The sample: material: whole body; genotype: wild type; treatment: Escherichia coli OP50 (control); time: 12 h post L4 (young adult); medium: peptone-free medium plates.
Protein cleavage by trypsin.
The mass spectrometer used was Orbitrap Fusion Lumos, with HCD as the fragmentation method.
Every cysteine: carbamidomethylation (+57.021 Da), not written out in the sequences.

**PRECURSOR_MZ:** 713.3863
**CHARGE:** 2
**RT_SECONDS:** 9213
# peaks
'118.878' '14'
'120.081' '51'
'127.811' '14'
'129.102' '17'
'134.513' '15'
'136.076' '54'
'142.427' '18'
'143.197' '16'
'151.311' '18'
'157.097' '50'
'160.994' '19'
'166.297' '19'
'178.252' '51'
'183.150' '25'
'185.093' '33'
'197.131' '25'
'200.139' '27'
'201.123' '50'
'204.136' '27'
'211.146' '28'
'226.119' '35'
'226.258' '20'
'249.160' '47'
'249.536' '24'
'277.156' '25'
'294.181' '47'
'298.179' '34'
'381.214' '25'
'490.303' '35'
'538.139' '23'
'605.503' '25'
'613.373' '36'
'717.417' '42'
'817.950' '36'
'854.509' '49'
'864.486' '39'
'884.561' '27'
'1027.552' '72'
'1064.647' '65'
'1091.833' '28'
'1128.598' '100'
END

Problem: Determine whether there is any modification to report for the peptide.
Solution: None to report.

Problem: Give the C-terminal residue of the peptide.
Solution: Lysine, i.e. K.

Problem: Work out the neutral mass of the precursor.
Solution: A neutral mass of 1424.758 Da follows from (m/z − 1.00728) × 2.

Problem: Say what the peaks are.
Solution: 120.08 Imm-F; 129.10 y1-18; 136.08 Imm-Y; 157.10 a2; 185.09 b2; 204.14 y2; 298.18 b3; 381.21 b4-18; 717.42 y7; 864.49 y8; 1027.55 y9; 1128.60 y10

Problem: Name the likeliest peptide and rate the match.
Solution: SPLTYFSELLAGK
Probability: 99%
Not ruled out: none found